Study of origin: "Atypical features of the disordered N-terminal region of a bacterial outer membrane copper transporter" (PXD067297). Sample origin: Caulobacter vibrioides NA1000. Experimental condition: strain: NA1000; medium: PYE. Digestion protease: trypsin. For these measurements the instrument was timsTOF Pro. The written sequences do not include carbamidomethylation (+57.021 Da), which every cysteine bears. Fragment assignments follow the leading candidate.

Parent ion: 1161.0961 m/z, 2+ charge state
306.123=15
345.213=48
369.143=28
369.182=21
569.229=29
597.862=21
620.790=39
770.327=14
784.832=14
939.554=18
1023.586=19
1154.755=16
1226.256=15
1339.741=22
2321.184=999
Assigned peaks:
| m/z | ion |
|---|---|
| 345.213 | y_3 +PTK |
| 1339.741 | y_13 |
| 369.143 | b_3 +(pyro)-QEQ |
| 770.327 | b_8 |
| 2321.184 | precursor |
Assignment: (pyro)-QEQASSGVVINGTEPGKPITPTK - about even